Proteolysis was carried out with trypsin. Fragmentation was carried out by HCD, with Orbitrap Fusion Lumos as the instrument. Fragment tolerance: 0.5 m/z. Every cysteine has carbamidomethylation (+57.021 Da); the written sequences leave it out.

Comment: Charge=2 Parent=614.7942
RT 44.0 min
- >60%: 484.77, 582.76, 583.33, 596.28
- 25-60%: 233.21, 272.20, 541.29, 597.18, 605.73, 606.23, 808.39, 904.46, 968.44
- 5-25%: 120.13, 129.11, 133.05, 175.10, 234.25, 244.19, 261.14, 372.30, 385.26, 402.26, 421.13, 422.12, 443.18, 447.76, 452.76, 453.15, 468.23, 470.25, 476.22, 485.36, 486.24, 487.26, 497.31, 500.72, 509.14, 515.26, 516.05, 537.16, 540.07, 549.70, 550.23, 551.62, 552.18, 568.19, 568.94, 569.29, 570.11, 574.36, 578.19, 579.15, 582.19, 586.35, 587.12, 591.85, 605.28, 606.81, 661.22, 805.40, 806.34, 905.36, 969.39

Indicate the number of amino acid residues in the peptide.
Residue count: 10.

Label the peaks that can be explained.
  175.10 y1 +R
  272.20 y2 +P
  487.26 y4 +SK
  574.36 y5 +S
  661.22 y6 +S
  808.39 y7 +M[Oxidation]
  968.44 y8 +C
  484.77 y8(2+)
  541.29 y9(2+) +I
  261.14 b2 +FI
  421.13 b3 +C
  568.19 b4 +M[Oxidation]
  470.25 y4-NH3
  550.23 b4-H2O
  233.21 a2
  605.73 prec-H2O(2+)
  969.39 y8 13C

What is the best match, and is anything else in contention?
FICM[Oxidation]SSSKPR (0.99)

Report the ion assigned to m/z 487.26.
Ion y4 is the peak at m/z 487.26: the last 4 residues (SKPR), charge 1+.

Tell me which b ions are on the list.
b2, b3 and b4.

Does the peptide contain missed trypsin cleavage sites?
The peptide contains none.

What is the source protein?
Germ cell nuclear acidic protein (Gcna, A0A1D9BZF0), residues 402 to 411.